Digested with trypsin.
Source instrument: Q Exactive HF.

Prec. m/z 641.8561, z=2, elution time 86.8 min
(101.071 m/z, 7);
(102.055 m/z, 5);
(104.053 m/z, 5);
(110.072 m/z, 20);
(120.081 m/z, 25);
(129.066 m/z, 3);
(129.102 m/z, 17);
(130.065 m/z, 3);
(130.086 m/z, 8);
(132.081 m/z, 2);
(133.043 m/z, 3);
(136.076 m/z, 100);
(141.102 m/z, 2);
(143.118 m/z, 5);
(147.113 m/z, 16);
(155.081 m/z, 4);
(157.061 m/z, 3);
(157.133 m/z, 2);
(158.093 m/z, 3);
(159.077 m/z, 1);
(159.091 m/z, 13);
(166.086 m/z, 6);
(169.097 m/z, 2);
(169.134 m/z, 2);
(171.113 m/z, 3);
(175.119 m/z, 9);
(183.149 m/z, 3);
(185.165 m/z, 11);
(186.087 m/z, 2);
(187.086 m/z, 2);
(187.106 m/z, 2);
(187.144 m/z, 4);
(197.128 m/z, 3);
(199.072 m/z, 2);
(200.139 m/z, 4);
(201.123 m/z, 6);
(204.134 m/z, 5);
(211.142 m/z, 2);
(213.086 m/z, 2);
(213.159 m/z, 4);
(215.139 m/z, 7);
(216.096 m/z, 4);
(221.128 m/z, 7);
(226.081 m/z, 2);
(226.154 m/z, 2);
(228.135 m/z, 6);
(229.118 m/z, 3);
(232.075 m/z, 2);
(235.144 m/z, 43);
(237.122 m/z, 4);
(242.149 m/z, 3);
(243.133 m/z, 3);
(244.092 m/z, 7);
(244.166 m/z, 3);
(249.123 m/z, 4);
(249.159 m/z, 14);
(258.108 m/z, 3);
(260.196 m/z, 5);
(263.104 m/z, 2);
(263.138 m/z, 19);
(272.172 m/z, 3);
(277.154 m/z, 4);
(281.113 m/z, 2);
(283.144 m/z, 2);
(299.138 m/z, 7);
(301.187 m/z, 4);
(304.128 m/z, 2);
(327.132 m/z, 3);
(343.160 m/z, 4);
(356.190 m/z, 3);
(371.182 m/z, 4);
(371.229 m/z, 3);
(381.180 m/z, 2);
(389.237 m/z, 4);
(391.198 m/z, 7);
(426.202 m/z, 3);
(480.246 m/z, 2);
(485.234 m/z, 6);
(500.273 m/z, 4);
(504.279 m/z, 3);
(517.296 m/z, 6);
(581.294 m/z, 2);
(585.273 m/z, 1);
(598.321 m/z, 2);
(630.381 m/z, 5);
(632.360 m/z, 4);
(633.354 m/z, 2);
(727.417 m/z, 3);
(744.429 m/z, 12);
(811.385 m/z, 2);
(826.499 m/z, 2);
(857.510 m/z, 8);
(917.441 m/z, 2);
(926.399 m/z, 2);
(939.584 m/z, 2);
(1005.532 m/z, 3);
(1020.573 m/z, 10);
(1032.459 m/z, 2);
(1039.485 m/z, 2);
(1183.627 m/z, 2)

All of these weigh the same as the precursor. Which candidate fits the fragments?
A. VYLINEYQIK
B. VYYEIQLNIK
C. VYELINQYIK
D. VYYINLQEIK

Option D.

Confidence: 0.99
Labelled peaks:
| m/z | ion |
|---|---|
| 147.113 | y1 +K |
| 260.196 | y2 +I |
| 389.237 | y3 +E |
| 517.296 | y4 +Q |
| 630.381 | y5 +L |
| 744.429 | y6 +N |
| 857.510 | y7 +I |
| 1020.573 | y8 +Y |
| 1183.627 | y9 +Y |
| 263.138 | b2 +VY |
| 426.202 | b3 +Y |
| 129.102 | y1-H2O |
| 130.086 | y1-NH3 |
| 371.229 | y3-H2O |
| 500.273 | y4-NH3 |
| 235.144 | a2 |
| 200.139 | internal IN-CO |
| 215.139 | internal EI-CO |
| 228.135 | internal IN |
| 242.149 | internal LQ |
| 243.133 | internal EI |
| 249.159 | internal YI-CO |
| 258.108 | internal QE |
| 277.154 | internal YI |
| 299.138 | internal YY-CO |
| 327.132 | internal YY |
| 356.190 | internal NLQ |
| 391.198 | internal YIN |
| 485.234 | internal NLQE |
| 504.279 | internal YINL |
| 101.071 | Q immonium |
| 102.055 | E immonium |
| 136.076 | Y immonium |